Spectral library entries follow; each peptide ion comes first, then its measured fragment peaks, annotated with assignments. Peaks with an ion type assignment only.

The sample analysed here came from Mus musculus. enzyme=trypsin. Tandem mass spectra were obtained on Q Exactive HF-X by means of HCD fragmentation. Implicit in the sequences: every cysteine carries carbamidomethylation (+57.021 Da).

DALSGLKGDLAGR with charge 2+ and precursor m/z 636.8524
588.311 / 100% = y6,
487.275 / 85% = y10++,
973.543 / 84% = y10,
716.406 / 75% = y7,
187.072 / 67% = b2,
543.817 / 62% = y11++,
416.262 / 54% = y4,
886.512 / 52% = y9,
579.338 / 41% = y12++,
627.843 / 40% = p-H2O++,
175.119 / 40% = y1,
300.156 / 34% = b3,
159.077 / 22% = a2,
443.759 / 22% = y9++,
829.492 / 21% = y8,
857.433 / 19% = b9
Certainty: 99%

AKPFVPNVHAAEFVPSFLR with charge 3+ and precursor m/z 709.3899
792.420 / 100% = y14++,
120.081 / 58% = imm. F,
619.357 / 58% = y5,
964.016 / 54% = y17++,
200.139 / 40% = b2,
1065.573 / 31% = y9,
841.952 / 27% = y15++,
344.196 / 24% = int PFV,
1136.610 / 22% = y10,
865.493 / 19% = y7,
110.072 / 17% = imm. H,
643.015 / 17% = y17+++,
1273.672 / 17% = y11,
994.540 / 15% = y8,
637.338 / 12% = y11++,
175.119 / 11% = y1,
311.173 / 10% = int VPN,
519.269 / 10% = int PNVHA,
102.055 / 9% = imm. E,
310.182 / 9% = y5++,
654.360 / 8% = int PFVPNV,
718.422 / 8% = y6,
448.229 / 8% = int PNVH,
183.113 / 6% = b2-NH3,
833.436 / 5% = y15-NH3++
Certainty: 99%